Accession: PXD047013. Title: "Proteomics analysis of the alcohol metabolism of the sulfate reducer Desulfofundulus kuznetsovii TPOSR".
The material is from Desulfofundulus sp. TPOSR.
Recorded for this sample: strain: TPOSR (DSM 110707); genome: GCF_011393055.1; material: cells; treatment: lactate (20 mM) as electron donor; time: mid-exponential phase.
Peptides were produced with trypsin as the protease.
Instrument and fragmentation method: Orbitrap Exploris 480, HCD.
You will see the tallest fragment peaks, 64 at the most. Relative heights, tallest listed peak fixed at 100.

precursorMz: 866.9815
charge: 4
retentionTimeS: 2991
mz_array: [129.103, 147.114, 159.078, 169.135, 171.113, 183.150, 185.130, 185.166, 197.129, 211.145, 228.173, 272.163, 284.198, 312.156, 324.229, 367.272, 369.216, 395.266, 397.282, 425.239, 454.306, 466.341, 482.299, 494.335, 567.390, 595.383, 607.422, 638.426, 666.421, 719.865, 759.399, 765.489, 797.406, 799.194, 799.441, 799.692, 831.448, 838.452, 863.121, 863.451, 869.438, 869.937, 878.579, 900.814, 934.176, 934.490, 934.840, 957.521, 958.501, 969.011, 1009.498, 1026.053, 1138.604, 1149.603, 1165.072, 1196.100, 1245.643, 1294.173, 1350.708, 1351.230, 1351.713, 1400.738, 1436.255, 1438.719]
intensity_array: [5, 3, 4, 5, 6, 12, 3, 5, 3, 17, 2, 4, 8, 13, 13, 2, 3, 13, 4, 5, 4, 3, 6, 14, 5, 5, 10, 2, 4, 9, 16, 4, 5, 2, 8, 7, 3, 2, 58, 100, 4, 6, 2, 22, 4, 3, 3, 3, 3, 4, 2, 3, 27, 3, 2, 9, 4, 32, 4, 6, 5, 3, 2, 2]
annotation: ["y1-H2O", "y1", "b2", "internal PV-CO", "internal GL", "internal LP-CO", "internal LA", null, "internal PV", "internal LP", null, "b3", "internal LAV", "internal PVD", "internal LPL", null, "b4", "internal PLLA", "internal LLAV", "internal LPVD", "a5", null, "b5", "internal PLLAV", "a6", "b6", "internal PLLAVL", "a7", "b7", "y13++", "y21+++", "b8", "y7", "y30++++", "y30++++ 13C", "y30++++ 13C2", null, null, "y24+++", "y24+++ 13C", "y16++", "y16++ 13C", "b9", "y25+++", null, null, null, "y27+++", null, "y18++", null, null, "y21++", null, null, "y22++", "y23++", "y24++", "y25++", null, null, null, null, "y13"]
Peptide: TGLPLLAVLPVDPELAKLADAGRIEDYEGTSLK, 99%
Formula: C156H258N38O50
Calculated monoisotopic mass: 3463.8814 Da
Share of listed intensity explained: 90%
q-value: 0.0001
Source protein: Iron-sulfur cluster carrier protein (SAMN02745219_03435, A0A1M6MHC4)
Protein positions: 235-267
Measured neutral mass: 3463.897 Da